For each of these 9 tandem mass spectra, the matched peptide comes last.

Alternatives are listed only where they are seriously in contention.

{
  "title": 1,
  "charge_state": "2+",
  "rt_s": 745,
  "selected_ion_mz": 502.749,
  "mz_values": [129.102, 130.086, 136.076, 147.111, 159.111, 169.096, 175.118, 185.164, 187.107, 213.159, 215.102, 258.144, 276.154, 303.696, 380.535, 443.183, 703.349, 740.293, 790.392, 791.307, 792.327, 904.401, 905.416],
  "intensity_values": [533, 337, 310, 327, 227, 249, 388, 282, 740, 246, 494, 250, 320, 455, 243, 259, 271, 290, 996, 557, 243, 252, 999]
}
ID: VDSAENIEK
P(correct): 99%
Assignments: 129.102 -> y1-H2O | 130.086 -> y1-NH3 | 147.111 -> y1 | 187.107 -> a2 | 215.102 -> b2 | 258.144 -> y2-H2O | 276.154 -> y2 | 703.349 -> y6 | 790.392 -> y7 | 905.416 -> y8

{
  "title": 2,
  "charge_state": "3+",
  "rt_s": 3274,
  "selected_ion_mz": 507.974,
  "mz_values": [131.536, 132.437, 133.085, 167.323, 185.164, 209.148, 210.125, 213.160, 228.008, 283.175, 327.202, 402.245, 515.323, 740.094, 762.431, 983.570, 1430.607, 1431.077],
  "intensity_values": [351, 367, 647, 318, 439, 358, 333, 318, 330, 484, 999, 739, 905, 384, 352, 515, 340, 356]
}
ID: VLNLVPSANVILNR
P(correct): 90%
Assignments: 185.164 -> a2 | 213.160 -> b2 | 327.202 -> b3 | 402.245 -> y3 | 515.323 -> y4 | 983.570 -> y9

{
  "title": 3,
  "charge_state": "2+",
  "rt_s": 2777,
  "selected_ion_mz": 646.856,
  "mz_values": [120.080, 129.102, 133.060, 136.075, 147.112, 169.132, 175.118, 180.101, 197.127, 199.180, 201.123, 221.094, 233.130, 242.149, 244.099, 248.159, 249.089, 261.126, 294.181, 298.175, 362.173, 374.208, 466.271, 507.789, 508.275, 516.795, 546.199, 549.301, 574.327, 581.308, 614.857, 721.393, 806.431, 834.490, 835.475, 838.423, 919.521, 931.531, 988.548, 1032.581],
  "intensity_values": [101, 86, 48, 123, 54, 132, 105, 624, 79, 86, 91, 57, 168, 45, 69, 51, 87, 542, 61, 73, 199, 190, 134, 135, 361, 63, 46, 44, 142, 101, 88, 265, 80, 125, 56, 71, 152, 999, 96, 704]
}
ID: IM(ox)TPLFSQIAR
P(correct): 99%
Assignments: 120.080 -> imm. F | 175.118 -> y1 | 197.127 -> b2-CH4SO | 221.094 -> internal M(ox)T-CO | 233.130 -> a2 | 242.149 -> internal QI | 249.089 -> internal M(ox)T | 261.126 -> b2 | 298.175 -> b3-CH4SO | 362.173 -> b3 | 466.271 -> y8++ | 507.789 -> y9-H2O++ | 508.275 -> y9-NH3++ | 516.795 -> y9++ | 574.327 -> y5 | 581.308 -> y10-H2O++ | 614.857 -> parent-CH4SO++ | 721.393 -> y6 | 931.531 -> y8 | 1032.581 -> y9

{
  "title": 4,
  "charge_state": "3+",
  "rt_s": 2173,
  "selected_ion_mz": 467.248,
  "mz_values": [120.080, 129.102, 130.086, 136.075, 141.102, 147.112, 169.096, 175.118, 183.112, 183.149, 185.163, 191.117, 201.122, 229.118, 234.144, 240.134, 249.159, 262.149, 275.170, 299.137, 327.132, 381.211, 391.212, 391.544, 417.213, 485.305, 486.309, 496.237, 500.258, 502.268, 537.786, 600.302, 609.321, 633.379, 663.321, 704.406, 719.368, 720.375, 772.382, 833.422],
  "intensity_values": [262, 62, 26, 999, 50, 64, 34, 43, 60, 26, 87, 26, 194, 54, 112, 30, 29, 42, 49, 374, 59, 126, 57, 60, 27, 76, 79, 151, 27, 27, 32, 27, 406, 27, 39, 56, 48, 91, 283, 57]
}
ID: DLPAAVGLYHTSR
P(correct): 99%
Assignments: 136.075 -> imm. Y | 175.118 -> y1 | 201.122 -> a2 | 229.118 -> b2 | 240.134 -> internal PAA | 262.149 -> y2 | 391.212 -> y11+++ | 391.544 -> y11+++ 13C | 417.213 -> y7++ | 500.258 -> y4 | 502.268 -> y9++ | 537.786 -> y10++ | 663.321 -> y5 | 833.422 -> y7

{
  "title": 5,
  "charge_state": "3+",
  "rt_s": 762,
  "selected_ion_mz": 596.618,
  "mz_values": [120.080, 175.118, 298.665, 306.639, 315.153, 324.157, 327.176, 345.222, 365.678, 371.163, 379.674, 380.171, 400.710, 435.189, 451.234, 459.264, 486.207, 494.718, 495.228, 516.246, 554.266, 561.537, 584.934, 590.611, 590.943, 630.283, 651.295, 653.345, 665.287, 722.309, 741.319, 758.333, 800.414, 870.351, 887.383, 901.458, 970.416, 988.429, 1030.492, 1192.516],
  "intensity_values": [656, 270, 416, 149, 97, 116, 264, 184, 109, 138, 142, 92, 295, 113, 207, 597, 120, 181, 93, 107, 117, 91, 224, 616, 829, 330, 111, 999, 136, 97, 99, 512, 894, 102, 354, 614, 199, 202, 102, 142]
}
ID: ERETNQETFGHNAVR
P(correct): 99%
Assignments: 120.080 -> imm. F | 175.118 -> y1 | 298.665 -> y5++ | 306.639 -> b5-H2O++ | 327.176 -> y6++ | 345.222 -> y3 | 371.163 -> b6-NH3++ | 379.674 -> b6++ | 400.710 -> y7++ | 435.189 -> b7-H2O++ | 451.234 -> y8++ | 459.264 -> y4 | 486.207 -> b8-NH3++ | 494.718 -> b8++ | 516.246 -> b4 | 590.611 -> parent-H2O+++ | 590.943 -> parent-NH3+++ | 630.283 -> b5 | 653.345 -> y6 | 665.287 -> b11++ | 722.309 -> b12++ | 741.319 -> b6-NH3 | 758.333 -> b6 | 800.414 -> y7 | 870.351 -> b7-NH3 | 887.383 -> b7 | 901.458 -> y8 | 970.416 -> b8-H2O | 988.429 -> b8 | 1030.492 -> y9 | 1192.516 -> b10

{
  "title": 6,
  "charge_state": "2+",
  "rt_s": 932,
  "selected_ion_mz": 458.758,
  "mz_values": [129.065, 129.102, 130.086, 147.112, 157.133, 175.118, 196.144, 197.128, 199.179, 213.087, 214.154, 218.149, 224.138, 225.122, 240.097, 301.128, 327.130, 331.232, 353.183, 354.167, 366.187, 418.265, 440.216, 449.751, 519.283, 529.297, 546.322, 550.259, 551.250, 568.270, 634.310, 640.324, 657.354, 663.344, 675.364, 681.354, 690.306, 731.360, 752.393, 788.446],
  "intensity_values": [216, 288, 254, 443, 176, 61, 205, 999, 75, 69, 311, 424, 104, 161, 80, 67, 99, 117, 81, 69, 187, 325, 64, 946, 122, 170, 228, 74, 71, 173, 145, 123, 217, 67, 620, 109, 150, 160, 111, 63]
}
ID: QIEQSLAK
P(correct): 99%
Assignments: 129.102 -> y1-H2O | 130.086 -> y1-NH3 | 147.112 -> y1 | 214.154 -> a2 | 218.149 -> y2 | 224.138 -> b2-H2O | 225.122 -> b2-NH3 | 331.232 -> y3 | 353.183 -> b3-H2O | 354.167 -> b3-NH3 | 418.265 -> y4 | 449.751 -> parent-H2O++ | 529.297 -> y5-NH3 | 546.322 -> y5 | 568.270 -> b5-H2O | 657.354 -> y6-H2O | 675.364 -> y6 | 681.354 -> b6-H2O | 752.393 -> b7-H2O | 788.446 -> y7

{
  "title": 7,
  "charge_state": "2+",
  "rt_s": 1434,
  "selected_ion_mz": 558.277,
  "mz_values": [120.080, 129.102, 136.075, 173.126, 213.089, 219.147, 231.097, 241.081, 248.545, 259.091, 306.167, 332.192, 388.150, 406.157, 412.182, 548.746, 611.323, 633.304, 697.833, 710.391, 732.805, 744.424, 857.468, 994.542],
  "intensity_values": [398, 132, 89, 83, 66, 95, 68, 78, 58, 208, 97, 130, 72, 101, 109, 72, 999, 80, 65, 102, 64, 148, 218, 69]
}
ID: EEFVPNQPR
P(correct): 90%
Assignments: 120.080 -> imm. F | 231.097 -> a2 | 241.081 -> b2-H2O | 259.091 -> b2 | 306.167 -> y5++ | 388.150 -> b3-H2O | 406.157 -> b3 | 611.323 -> y5 | 710.391 -> y6 | 857.468 -> y7

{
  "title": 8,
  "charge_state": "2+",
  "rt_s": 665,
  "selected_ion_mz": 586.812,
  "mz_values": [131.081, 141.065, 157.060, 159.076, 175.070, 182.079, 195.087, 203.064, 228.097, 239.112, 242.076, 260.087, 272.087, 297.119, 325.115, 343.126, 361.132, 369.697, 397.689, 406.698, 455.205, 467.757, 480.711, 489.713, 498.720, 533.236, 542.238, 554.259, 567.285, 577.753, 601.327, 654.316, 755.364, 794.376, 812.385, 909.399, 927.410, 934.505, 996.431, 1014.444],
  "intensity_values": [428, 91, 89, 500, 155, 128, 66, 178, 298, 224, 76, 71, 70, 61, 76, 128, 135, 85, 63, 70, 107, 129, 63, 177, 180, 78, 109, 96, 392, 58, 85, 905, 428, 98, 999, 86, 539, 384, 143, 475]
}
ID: THPVHPELSR
P(correct): 90%
Assignments: 239.112 -> b2 | 369.697 -> y6++ | 467.757 -> y8++ | 601.327 -> y5 | 934.505 -> y8

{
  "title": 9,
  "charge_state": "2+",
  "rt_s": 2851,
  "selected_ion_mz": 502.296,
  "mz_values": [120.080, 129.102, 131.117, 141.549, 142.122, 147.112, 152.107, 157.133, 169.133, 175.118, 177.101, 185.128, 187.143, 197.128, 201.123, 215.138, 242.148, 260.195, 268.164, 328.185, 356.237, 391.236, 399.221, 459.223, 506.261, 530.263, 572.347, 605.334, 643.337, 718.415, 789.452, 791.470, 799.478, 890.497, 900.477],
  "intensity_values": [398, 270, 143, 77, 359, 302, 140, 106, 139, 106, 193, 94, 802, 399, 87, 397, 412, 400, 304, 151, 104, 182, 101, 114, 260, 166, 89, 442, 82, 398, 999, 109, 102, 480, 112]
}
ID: LTALVDMIK
P(correct): 99%
Assignments: 129.102 -> y1-H2O | 147.112 -> y1 | 157.133 -> internal AL-CO | 185.128 -> internal AL | 187.143 -> a2 | 197.128 -> b2-H2O | 215.138 -> b2 | 260.195 -> y2 | 268.164 -> b3-H2O | 328.185 -> internal LVD | 391.236 -> y3 | 399.221 -> internal ALVD | 459.223 -> internal LVDM | 506.261 -> y4 | 605.334 -> y5 | 718.415 -> y6 | 789.452 -> y7 | 890.497 -> y8

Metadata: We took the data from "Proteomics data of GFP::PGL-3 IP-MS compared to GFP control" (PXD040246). This sample is of Caenorhabditis elegans origin. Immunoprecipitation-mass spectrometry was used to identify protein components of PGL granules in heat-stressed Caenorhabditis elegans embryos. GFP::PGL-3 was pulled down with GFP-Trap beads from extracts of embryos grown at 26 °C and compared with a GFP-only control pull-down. Sample conditions: material: embryos; treatment: heat stress (26 °C); extract: GFP-Trap immunoprecipitation. The protease here was trypsin. Tandem mass spectra were obtained on Orbitrap Exploris 480 by means of HCD fragmentation.